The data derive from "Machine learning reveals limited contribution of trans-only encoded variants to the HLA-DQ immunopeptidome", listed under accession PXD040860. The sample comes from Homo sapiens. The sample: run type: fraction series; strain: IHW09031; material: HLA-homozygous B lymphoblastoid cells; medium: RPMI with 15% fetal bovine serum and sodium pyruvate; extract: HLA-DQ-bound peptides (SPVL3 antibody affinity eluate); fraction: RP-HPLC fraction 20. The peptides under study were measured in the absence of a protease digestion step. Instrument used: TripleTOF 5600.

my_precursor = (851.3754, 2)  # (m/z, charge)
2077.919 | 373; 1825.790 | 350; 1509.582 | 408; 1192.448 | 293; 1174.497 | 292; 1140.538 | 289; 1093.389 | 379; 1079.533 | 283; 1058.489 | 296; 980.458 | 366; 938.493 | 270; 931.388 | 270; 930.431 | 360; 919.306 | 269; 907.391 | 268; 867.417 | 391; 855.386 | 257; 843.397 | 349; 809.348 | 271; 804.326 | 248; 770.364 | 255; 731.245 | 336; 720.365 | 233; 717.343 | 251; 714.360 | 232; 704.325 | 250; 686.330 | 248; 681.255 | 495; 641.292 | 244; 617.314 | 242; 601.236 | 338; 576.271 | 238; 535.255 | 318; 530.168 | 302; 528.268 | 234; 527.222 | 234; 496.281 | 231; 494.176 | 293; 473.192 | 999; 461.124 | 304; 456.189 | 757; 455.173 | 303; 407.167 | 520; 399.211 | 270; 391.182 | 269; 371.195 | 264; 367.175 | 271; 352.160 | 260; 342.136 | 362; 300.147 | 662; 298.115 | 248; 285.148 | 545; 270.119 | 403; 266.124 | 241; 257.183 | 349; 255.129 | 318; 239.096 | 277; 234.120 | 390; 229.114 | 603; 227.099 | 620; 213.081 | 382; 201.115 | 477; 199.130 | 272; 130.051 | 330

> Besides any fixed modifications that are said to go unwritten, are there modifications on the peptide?
No, there is none to report.

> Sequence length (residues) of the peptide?
15 amino acid residues.

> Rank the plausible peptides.
1) DIAVEWESNGQPENN (99%)

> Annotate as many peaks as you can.
y4 (473.192); y5 (601.236); y10 (1174.497); b2 (229.114); b3 (300.147); b4 (399.211); b5 (528.268); b6 (714.360); b7 (843.397); b8 (930.431); y4-H2O (455.173); y4-NH3 (456.189); a2 (201.115)

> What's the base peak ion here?
The peak at m/z 473.192 is y4: the last 4 residues (PENN), charge 1+.

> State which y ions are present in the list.
y4, y5 and y10.

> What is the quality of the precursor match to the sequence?
A theoretical m/z of 851.3712 puts the error at +5.0 ppm.